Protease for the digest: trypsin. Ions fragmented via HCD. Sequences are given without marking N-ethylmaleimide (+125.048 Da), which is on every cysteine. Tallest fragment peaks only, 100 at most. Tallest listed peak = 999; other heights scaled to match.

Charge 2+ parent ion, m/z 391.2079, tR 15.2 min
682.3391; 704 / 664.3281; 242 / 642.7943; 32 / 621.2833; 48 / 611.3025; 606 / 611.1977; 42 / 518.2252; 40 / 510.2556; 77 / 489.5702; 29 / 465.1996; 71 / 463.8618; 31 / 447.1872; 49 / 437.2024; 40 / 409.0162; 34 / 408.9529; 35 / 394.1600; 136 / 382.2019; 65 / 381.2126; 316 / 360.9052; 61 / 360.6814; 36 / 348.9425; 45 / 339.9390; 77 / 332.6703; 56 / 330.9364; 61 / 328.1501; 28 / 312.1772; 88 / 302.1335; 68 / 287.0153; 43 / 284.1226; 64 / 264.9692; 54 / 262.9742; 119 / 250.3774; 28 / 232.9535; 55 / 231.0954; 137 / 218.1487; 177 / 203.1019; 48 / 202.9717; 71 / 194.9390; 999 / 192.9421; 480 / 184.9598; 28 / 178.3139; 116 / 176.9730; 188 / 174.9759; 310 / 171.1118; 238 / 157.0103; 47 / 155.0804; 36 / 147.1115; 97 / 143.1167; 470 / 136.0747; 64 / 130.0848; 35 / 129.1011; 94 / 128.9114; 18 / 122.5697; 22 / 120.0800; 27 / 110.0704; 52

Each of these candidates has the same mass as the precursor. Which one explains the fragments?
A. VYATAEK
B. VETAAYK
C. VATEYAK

VATEYAK (C).

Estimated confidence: 0.99
Ions assigned:
| m/z | ion |
|---|---|
| 129.1011 | y(1)-H2O |
| 130.0848 | y(1)-NH3 |
| 136.0747 | imm(Y) |
| 143.1167 | a(2) |
| 147.1115 | y(1) |
| 171.1118 | b(2) |
| 203.1019 | TE-CO internal |
| 218.1487 | y(2) |
| 231.0954 | TE internal |
| 284.1226 | ATE-H2O internal |
| 302.1335 | ATE internal |
| 332.6703 | y(6)-H2O^2+ |
| 381.2126 | y(3) |
| 382.2019 | precursor-H2O^2+ |
| 394.1600 | TEY internal |
| 465.1996 | ATEY internal |
| 510.2556 | y(4) |
| 611.3025 | y(5) |
| 664.3281 | y(6)-H2O |
| 682.3391 | y(6) |